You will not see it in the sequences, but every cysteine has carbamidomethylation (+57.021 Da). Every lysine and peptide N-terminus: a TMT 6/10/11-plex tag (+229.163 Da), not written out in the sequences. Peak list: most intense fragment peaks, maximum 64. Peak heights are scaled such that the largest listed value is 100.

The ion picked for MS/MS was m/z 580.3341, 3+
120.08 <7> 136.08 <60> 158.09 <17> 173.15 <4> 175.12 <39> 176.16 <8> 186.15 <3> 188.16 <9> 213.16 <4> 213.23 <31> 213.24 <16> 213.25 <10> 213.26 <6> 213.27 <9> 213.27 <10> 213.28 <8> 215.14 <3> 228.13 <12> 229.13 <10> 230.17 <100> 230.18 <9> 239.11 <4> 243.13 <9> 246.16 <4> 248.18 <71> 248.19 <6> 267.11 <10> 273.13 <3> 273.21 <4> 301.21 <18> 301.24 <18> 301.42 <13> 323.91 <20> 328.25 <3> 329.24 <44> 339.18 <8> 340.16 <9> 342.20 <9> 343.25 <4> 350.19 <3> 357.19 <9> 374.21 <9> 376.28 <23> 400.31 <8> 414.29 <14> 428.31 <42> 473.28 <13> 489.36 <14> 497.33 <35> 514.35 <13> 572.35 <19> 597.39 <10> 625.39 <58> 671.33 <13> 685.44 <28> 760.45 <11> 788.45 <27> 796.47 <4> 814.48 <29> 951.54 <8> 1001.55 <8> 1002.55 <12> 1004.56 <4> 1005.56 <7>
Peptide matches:
1. VVS[Dehydrated]QYHELVVQAR | probable
Modified residues: dehydration on S3
Formula: C76[13C]4H128N21[15N]O21
Monoisotopic mass: 1737.9729 Da
Error: +4.4 ppm
Explained intensity: 62%
Bonds covered: 12 of 12
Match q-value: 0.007
Species: Mus musculus
Observed mass: 1737.980 Da
Annotation: y1 at 175.12, y2 at 246.16, y3 at 374.21, y4 at 473.28, y5 at 572.35, y6 at 685.44, y7 at 814.48, y8 at 951.54, b1 at 329.24, b2 at 428.31, b3 at 497.33, b4 at 625.39, b5 at 788.45, y1-NH3 at 158.09, y2-NH3 at 229.13, y3-NH3 at 357.19, y7-H2O at 796.47, a1 at 301.24, a2 at 400.31, a4 at 597.39, a5 at 760.45, internal-LV at 213.16, internal-EL-CO at 215.14, internal-VQ at 228.13, internal-HE-CO at 239.11, internal-EL at 243.13, internal-HE at 267.11, internal-ELV at 342.20, Y immonium at 136.08, tag ion at 230.17

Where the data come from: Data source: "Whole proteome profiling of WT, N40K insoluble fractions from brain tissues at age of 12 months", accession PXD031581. Derived from Mus musculus. The digesting enzyme was trypsin. The spectra come from Q Exactive HF, and fragmentation was by HCD.